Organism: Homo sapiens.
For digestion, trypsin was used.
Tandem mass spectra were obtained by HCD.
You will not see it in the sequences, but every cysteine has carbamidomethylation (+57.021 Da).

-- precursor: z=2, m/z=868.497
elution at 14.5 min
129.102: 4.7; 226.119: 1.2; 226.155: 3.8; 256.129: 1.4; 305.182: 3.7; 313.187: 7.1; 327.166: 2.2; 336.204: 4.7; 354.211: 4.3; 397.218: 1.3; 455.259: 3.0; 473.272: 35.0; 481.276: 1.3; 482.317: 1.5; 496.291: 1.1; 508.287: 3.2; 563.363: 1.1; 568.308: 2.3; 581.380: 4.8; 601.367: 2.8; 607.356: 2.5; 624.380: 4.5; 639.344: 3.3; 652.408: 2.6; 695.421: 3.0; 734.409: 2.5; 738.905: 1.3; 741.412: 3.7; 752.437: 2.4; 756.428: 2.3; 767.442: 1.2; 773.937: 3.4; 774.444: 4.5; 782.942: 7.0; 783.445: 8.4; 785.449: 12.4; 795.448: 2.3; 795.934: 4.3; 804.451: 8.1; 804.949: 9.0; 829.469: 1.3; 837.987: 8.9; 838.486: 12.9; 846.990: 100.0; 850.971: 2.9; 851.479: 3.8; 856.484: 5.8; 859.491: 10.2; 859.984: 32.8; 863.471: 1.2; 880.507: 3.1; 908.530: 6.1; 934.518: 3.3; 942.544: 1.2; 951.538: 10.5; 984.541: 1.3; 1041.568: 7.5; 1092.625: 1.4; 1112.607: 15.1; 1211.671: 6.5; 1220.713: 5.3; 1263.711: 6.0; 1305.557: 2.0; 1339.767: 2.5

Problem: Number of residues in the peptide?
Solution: 18 residues.

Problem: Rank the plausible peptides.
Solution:
1. (+43.01)-KPQKVAGGAAPSKPASAK | 99%

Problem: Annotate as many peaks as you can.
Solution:
y1-H2O	129.102
int PQ	226.119
int KP	226.155
int APS	256.129
y3	305.182
int PSK	313.187
int AAPS	327.166
int PQK	354.211
b3	397.218
y5-H2O	455.259
y5	473.272
int PSKPA	481.276
b4-NH3	508.287
b12^2+	568.308
y6	601.367
b5-NH3	607.356
b5	624.380
b6	695.421
y16^2+	734.409
b7	752.437
y8-H2O	767.442
y17-H2O^2+	773.937
y17-H2O^2+ isotope	774.444
y17^2+	782.942
y17^2+ isotope	783.445
y8	785.449
b17^2+	795.448
y9-H2O	838.486
y9	856.484
p-H2O^2+	859.491
p-NH3^2+	859.984
b9-NH3	863.471
b9	880.507
b10-NH3	934.518
b10	951.538
y11	984.541
y12	1041.568
y13	1112.607
y14	1211.671
b13	1263.711
y15	1339.767